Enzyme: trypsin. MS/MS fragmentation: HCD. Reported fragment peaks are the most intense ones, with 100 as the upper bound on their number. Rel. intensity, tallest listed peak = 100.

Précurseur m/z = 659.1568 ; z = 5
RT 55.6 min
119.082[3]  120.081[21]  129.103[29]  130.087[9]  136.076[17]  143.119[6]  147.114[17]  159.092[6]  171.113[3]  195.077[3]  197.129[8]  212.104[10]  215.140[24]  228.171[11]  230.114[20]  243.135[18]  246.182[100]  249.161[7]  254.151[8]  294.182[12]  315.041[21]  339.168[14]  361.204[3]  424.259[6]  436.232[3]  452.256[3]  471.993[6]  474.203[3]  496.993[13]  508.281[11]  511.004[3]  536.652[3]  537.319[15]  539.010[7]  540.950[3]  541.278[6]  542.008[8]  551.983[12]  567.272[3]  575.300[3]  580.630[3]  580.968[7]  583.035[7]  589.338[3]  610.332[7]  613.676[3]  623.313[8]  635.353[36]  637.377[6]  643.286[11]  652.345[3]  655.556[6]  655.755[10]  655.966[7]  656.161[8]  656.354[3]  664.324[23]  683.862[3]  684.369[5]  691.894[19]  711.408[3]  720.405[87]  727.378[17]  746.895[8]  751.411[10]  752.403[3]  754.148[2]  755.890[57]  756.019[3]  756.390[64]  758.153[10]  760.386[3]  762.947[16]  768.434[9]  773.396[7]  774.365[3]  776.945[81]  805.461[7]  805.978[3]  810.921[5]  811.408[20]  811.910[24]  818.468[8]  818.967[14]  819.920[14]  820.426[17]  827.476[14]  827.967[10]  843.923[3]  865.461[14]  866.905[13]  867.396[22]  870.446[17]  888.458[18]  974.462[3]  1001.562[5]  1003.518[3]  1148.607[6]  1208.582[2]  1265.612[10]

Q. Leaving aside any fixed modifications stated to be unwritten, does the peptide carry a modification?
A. The answer is no.

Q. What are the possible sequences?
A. {"GLRETLSRNLELGLTQGSFAFIHKDFDVK": "99%"}

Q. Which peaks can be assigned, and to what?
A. 246.182 y2; 720.405 b13^2; 776.945 b14^2; 756.390 y13^2+i; 755.890 y13^2; 635.353 b11^2; 129.103 y1-H2O; 811.910 y14-NH3^2+i; 215.140 int(TL); 120.081 immonium F; 811.408 y14-NH3^2; 230.114 int(TQ); 691.894 b12^2; 243.135 int(LE); 888.458 y7; 870.446 y15^2; 820.426 y14^2+i; 727.378 y12^2; 147.114 y1; 827.476 b15^2; 819.920 y14^2; 818.967 b15-NH3^2; 551.983 b15^3; 228.171 y2-H2O; 508.281 y4; 655.755 parent-NH3^5; 751.411 y6; 212.104 int(TQ-H2O); 768.434 b14-NH3^2; 130.087 y1-NH3; 197.129 int(TL-H2O); 746.895 y13-H2O^2; 623.313 y5; 818.468 b15-H2O^2; 610.332 y10^2; 143.119 a2; 655.556 parent-H2O^5; 1148.607 y9; 810.921 y14-H2O^2; 684.369 y11^2+i; 683.862 y11^2; 171.113 b2; 711.408 b13-H2O^2; 613.676 b17^3; 361.204 y3; 1003.518 y18-NH3^2; 580.630 y15^3

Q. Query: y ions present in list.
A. y1, y2, y3, y4, y5, y6, y7, y9, y10, y11, y12, y13, y14 and y15.